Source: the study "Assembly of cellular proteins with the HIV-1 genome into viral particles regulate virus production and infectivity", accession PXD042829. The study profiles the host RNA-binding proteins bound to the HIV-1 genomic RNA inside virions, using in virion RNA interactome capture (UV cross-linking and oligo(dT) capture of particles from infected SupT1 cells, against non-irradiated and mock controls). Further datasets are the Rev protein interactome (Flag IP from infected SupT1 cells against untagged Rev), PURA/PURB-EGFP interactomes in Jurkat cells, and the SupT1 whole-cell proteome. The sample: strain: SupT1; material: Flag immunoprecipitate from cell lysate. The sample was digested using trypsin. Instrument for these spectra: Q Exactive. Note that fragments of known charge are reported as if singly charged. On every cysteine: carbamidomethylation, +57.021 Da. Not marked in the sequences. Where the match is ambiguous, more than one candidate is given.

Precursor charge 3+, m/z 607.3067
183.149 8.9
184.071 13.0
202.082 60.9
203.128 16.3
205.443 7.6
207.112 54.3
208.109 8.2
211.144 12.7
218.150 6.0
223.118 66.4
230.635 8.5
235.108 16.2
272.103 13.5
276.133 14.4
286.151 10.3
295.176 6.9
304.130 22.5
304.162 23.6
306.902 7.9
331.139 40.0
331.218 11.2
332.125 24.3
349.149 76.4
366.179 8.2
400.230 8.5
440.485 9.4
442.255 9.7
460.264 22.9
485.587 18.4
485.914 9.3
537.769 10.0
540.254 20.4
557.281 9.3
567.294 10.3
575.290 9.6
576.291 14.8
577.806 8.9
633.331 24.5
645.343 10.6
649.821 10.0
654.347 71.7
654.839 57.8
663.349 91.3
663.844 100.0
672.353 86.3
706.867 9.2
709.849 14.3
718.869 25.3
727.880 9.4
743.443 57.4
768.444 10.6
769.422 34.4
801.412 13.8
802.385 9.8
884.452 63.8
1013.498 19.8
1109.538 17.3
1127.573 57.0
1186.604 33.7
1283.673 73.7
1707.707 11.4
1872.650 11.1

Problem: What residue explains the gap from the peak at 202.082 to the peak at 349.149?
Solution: Subtraction gives 147.067, which matches the residue mass of phenylalanine (F) (147.068).

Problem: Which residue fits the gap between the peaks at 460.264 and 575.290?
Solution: The spacing comes out at 115.026. That corresponds to aspartate (D), residue mass 115.027.

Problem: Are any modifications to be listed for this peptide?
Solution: No, nothing to report.

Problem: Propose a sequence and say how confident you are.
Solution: NSFQPISSLRDDERR [99%]

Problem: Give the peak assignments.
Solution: b2-H2O = 184.071, b2 = 202.082, y3²⁺ = 230.635, b3-H2O = 331.139, y2 = 331.218, b3-NH3 = 332.125, b3 = 349.149, y3-H2O = 442.255, y3 = 460.264, y4-H2O = 557.281, y9²⁺ = 567.294, y4 = 575.290, y11-H2O²⁺ = 663.349, y11-NH3²⁺ = 663.844, y11²⁺ = 672.353, y12-NH3²⁺ = 727.880, y13-NH3²⁺ = 801.412

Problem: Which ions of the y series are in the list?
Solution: y2, y3, y4, y9 and y11.

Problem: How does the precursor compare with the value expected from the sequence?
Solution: The calculated m/z equals 607.3064; accordingly, the error equals +0.5 ppm.

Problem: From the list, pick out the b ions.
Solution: b2 and b3.

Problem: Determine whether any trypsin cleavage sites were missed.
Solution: Total missed: 2 (after R10 and R14).